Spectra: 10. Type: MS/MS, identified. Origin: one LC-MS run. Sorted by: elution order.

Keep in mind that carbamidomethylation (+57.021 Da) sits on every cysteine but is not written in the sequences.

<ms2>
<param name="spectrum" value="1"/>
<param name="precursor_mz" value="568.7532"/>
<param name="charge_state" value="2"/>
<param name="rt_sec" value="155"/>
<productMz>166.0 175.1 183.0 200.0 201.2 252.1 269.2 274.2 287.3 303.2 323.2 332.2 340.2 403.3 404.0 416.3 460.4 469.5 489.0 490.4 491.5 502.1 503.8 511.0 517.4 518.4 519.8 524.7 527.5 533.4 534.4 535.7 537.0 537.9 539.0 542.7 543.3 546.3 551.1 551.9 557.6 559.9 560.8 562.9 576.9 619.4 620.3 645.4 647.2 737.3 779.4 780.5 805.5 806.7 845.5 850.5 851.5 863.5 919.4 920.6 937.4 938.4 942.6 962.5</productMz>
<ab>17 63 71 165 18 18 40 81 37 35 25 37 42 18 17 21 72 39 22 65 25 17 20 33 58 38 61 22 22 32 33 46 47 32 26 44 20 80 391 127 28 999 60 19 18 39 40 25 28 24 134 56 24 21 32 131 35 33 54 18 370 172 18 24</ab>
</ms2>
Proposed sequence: AQSACESEVR
Conf.: confident
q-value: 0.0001; Organism: Trypanosoma brucei
Peak labels:
y1	175.1
y2	274.2
y3	403.3
y4	490.4
y5	619.4
y6	779.4
y7	850.5
y8	937.4
b2	200.0
b3	287.3
b6	647.2
b8	863.5
b9	962.5
y8-H2O	919.4
b2-NH3	183.0
b3-H2O	269.2
b4-H2O	340.2
precursor-H2O++	559.9
y4 M+1	491.5
y6 M+1	780.5
y7 M+1	851.5
y8-H2O M+1	920.6
y8 M+1	938.4

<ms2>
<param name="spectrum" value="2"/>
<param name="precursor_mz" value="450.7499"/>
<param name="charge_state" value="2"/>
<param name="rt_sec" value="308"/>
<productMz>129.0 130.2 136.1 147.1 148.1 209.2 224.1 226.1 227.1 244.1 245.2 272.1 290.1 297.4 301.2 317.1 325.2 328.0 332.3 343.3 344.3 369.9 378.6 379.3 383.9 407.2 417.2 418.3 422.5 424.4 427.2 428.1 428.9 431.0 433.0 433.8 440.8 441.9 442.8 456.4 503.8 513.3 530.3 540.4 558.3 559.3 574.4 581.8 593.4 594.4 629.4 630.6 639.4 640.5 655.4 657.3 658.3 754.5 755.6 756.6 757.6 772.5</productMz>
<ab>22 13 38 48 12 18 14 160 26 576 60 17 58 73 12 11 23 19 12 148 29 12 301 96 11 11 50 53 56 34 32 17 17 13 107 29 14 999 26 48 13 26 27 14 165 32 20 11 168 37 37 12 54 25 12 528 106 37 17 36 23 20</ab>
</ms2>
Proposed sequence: GSYHIVPK
Conf.: confident
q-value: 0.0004; Organism: Trypanosoma brucei
Peak labels:
y1	147.1
y2	244.1
y3	343.3
y4	456.4
y5	593.4
y5++	297.4
y6++	378.6
b5	558.3
b6	657.3
b7	754.5
y1-H2O	129.0
y2-H2O	226.1
y3-H2O	325.2
b3-H2O	290.1
b4-H2O	427.2
b6-H2O	639.4
a4	417.2
a5	530.3
precursor-H2O++	441.9
imm(Y)	136.1
b5 M+1	559.3
y5 M+1	594.4
b6-H2O M+1	640.5
b6 M+1	658.3
b7 M+1	755.6

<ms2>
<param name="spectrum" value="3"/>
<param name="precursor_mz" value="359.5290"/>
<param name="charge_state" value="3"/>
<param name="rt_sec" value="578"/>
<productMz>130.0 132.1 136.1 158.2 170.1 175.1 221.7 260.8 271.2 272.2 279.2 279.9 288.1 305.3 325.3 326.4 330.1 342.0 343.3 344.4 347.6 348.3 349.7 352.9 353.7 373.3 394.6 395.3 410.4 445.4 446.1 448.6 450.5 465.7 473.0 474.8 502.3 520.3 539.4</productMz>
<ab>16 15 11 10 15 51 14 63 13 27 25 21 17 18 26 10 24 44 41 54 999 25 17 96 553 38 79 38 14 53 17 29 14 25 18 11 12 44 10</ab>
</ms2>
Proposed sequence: YKLDPSTPR
Conf.: probable
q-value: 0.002; Organism: Trypanosoma brucei
Peak labels:
y1	175.1
y2	272.2
y3	373.3
y5++	279.2
b4	520.3
b4++	260.8
b6++	352.9
precursor-H2O+++	353.7

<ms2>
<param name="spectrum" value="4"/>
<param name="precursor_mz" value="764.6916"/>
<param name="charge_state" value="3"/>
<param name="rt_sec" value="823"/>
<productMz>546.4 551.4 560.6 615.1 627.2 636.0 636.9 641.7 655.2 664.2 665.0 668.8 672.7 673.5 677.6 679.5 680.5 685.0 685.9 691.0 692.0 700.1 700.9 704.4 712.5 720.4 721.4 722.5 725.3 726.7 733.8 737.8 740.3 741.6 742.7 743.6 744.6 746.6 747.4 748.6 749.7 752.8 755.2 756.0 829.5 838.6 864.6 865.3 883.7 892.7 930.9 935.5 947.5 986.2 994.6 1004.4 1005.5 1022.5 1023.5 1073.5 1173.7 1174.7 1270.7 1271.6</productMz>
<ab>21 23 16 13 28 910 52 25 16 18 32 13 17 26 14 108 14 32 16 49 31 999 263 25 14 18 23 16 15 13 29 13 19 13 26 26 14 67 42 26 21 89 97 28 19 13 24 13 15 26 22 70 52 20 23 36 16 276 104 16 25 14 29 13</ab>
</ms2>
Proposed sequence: KTAQCNMTSPPEGEGSAIQSAK
Conf.: probable
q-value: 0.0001; Organism: Trypanosoma brucei
Peak labels:
y5	546.4
y7	704.4
y10	947.5
y12	1173.7
y13	1270.7
y13++	636.0
y14++	679.5
b8	935.5
b9	1022.5
b12++	673.5
b9-H2O	1004.4
b9-H2O M+1	1005.5
b9 M+1	1023.5
y12 M+1	1174.7
y13 M+1	1271.6

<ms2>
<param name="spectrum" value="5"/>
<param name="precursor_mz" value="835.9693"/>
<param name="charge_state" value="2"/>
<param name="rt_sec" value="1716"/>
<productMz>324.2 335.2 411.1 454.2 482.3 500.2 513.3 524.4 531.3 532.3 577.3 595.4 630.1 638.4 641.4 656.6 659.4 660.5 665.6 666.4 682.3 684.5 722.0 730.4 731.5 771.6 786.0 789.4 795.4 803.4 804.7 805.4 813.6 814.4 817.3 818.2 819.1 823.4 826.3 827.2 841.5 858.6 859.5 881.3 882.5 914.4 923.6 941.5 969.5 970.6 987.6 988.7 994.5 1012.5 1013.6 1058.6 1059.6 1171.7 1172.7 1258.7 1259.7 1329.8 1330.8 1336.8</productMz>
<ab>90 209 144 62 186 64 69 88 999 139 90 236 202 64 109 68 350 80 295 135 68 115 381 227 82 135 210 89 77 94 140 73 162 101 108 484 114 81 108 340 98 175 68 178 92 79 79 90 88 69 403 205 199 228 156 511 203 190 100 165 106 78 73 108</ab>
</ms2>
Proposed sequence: EVLASLAEQAKPVTSK
Conf.: confident
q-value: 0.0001; Organism: Trypanosoma brucei
Peak labels:
y3	335.2
y5	531.3
y6	659.4
y7	730.4
y8	858.6
y9	987.6
y10	1058.6
y11	1171.7
y12	1258.7
y12++	630.1
y13	1329.8
y13++	665.6
y14++	722.0
y15++	771.6
b5	500.2
b7	684.5
b8	813.6
b9	941.5
b10	1012.5
b13	1336.8
y5-H2O	513.3
y6-H2O	641.4
y8-NH3	841.5
y9-H2O	969.5
b3-H2O	324.2
b5-H2O	482.3
b6-H2O	595.4
b8-H2O	795.4
b9-H2O	923.6
b10-H2O	994.5
precursor-H2O++	827.2
y5 M+1	532.3
y6 M+1	660.5
y7 M+1	731.5
b8 M+1	814.4
y8 M+1	859.5
y9 M+1	988.7
b10 M+1	1013.6
y10 M+1	1059.6
y11 M+1	1172.7
y12 M+1	1259.7
y13 M+1	1330.8

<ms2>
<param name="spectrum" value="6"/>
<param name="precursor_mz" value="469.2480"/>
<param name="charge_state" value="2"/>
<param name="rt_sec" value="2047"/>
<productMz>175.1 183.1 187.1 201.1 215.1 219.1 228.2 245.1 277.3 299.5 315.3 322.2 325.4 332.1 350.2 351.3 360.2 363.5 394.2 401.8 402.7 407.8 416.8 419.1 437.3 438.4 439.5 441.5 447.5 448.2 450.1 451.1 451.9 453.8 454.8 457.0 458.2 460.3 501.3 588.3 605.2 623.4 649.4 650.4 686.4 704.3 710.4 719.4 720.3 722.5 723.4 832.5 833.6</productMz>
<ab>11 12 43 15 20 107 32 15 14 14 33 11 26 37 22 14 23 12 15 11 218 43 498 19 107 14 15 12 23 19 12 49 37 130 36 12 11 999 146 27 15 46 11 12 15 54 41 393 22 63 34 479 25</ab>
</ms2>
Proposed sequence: KVSWSMLS
Conf.: probable
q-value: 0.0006; Organism: Trypanosoma brucei
Peak labels:
y2	219.1
y3	350.2
y4	437.3
y5	623.4
y6	710.4
b2	228.2
b3	315.3
b4	501.3
b5	588.3
b6	719.4
b6++	360.2
b7	832.5
b7++	416.8
y3-H2O	332.1
precursor-H2O++	460.3
y4 M+1	438.4
b6 M+1	720.3
b7 M+1	833.6

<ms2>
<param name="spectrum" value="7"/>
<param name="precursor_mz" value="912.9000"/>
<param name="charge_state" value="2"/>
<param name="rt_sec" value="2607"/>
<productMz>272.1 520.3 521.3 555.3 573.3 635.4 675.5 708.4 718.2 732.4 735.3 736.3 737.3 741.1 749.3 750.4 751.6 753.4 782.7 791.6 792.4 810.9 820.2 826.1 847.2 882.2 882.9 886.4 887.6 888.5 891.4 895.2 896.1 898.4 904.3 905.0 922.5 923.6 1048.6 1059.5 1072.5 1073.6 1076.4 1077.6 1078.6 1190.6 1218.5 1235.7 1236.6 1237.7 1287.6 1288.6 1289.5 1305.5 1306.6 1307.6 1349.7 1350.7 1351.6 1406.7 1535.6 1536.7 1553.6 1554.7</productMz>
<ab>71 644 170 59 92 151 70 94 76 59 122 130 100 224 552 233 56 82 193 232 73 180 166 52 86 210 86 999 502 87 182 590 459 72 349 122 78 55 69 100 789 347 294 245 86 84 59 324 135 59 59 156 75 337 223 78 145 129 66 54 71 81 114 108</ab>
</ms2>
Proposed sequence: WGTMNYWHNDTFPR
Conf.: confident
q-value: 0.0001; Organism: Trypanosoma brucei
Peak labels:
y2	272.1
y4	520.3
y5	635.4
y6	749.3
y7	886.4
y8	1072.5
y9	1235.7
y10	1349.7
y10++	675.5
y11++	741.1
y12++	791.6
y13++	820.2
b6	753.4
b8	1076.4
b10	1305.5
b11	1406.7
b12	1553.6
y6-NH3	732.4
y9-NH3	1218.5
y13-H2O++	810.9
b5-NH3	573.3
b6-H2O	735.3
b6-NH3	736.3
b7-NH3	922.5
b8-NH3	1059.5
b10-H2O	1287.6
b10-NH3	1288.6
b12-H2O	1535.6
b12-NH3	1536.7
precursor-H2O++	904.3
y4 M+1	521.3
y6 M+1	750.4
y7 M+1	887.6
b7-NH3 M+1	923.6
y8 M+1	1073.6
b8 M+1	1077.6
y9 M+1	1236.6
b10-NH3 M+1	1289.5
b10 M+1	1306.6
y10 M+1	1350.7
b12 M+1	1554.7

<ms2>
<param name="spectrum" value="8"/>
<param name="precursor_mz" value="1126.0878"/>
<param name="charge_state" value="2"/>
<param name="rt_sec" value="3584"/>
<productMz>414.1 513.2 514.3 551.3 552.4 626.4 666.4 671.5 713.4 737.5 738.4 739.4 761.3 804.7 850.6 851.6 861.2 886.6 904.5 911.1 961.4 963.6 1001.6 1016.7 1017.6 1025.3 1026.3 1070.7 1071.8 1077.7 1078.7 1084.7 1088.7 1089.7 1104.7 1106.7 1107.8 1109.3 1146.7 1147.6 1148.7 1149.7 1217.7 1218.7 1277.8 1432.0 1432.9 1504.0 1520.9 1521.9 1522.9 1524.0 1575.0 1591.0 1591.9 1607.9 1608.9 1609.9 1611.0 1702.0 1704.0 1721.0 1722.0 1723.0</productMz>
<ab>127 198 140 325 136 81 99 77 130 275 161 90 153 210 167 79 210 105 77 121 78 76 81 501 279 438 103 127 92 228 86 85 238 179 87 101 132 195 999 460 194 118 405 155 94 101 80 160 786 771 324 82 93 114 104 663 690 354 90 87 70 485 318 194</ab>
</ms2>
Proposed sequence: SDQTVISPFQANLIADTFRK
Conf.: confident
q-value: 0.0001; Organism: Trypanosoma brucei
Peak labels:
y4	551.3
y5	666.4
y6	737.5
y7	850.6
y8	963.6
y9	1077.7
y10	1148.7
y13	1520.9
y14	1607.9
y14++	804.7
y15	1721.0
y15++	861.2
y17++	961.4
y18++	1025.3
y14-NH3	1591.0
y15-NH3	1704.0
b4-H2O	414.1
b5-H2O	513.2
b6-H2O	626.4
b7-H2O	713.4
y4 M+1	552.4
y6 M+1	738.4
y7 M+1	851.6
y9 M+1	1078.7
y10 M+1	1149.7
y13 M+1	1521.9
y14-NH3 M+1	1591.9
y14 M+1	1608.9
y15 M+1	1722.0

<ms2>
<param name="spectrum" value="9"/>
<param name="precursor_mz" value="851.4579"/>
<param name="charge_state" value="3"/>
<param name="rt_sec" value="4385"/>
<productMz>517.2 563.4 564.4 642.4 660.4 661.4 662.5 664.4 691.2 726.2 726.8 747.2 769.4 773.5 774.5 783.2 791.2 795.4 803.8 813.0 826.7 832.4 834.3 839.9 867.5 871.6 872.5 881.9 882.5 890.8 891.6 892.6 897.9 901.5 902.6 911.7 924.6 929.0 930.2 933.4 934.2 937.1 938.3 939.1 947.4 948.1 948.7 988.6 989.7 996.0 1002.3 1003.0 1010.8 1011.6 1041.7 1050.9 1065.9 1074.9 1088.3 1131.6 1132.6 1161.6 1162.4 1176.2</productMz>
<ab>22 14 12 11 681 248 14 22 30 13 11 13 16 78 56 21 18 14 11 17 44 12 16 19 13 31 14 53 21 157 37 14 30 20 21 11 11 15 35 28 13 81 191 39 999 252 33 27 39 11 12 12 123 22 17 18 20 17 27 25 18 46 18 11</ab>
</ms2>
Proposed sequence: ALIGVPEHISFTDLASQLPPSFGR
Conf.: probable
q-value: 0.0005; Organism: Trypanosoma brucei
Peak labels:
y6	660.4
y7	773.5
y9	988.6
y17++	937.1
b13++	691.2
b15++	783.2
b16++	826.7
b17++	890.8
b18++	947.4
b18-H2O++	938.3
a10	989.7
y6 M+1	661.4

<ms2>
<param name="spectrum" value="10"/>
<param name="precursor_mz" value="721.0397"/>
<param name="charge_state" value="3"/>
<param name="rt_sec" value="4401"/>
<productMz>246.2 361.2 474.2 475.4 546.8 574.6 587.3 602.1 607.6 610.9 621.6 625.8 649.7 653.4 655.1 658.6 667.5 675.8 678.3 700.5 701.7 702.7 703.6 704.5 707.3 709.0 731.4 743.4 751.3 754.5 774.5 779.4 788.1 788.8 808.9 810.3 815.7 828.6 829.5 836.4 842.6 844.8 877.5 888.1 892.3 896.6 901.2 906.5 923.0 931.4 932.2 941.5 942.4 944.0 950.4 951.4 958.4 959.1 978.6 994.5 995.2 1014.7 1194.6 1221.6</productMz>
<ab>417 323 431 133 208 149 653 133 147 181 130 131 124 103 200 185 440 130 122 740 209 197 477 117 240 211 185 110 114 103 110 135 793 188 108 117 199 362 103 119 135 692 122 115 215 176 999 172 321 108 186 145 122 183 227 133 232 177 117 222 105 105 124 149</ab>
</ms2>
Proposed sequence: HLFTDEYADQLQLILDAR
Conf.: probable
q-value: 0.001; Organism: Trypanosoma brucei
Peak labels:
y2	246.2
y3	361.2
y4	474.2
y5	587.3
y6	700.5
y7	828.6
y8	941.5
y13++	774.5
b6	743.4
b7	906.5
b9++	546.8
b10++	610.9
b11++	667.5
b12++	731.4
b13++	788.1
b14++	844.8
b15++	901.2
b16++	958.4
b17++	994.5
y4 M+1	475.4
y6 M+1	701.7
y7 M+1	829.5

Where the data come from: Sample: Trypanosoma brucei brucei TREU927. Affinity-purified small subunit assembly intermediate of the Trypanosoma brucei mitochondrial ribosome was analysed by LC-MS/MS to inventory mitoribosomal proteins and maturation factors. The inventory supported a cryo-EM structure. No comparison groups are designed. Conditions of this sample: strain: TREU927; material: affinity-purified mitoribosomal small subunit assembly intermediate. Proteins were digested with trypsin. For these measurements the instrument was LTQ Orbitrap Elite. MS2 resolution: low (0.5 m/z tolerance).